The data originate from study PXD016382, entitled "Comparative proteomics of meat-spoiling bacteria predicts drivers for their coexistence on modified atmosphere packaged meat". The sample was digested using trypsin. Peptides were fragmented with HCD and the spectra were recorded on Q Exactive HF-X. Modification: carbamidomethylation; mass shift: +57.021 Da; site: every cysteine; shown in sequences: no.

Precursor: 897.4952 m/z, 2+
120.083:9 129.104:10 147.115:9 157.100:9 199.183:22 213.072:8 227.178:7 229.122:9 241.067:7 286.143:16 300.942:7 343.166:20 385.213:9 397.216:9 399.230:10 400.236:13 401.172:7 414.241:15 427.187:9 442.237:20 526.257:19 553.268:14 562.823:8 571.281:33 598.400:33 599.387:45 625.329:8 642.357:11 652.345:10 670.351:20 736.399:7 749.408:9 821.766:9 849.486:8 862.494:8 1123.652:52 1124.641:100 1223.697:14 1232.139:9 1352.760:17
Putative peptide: GDLGVEVPAEEVPIIQ[Deamidated]K [good, 85%]
Formula: C80H132N18O28; Matched intensity: 70%; Bond coverage: 7 of 16; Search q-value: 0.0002; Protein: Pyruvate kinase (pyk, A0A1D2LXA8); Location: 246-262; Organism: Brochothrix thermosphacta; Observed mass: 1792.976 Da; Order taken from the database: G1-L3, P8-V12, P13-Q16
Peak assignments: 129.104: y1-H2O | 147.115: y1 | 157.100: int(GV) | 199.183: int(II-CO) | 227.178: int(II) | 229.122: int(DL) | 286.143: b3 | 343.166: b4 | 385.213: int(DLGV) | 397.216: int(EVPA) | 399.230: int(LGVE) | 414.241: a5 | 427.187: int(PAEE) | 442.237: b5 | 526.257: int(PAEEV) | 553.268: b6-H2O | 562.823: y10²⁺ | 571.281: b6 | 599.387: y5 | 642.357: a7 | 652.345: b7-H2O | 670.351: b7 | 1124.641: y10 | 1223.697: y11 | 1352.760: y12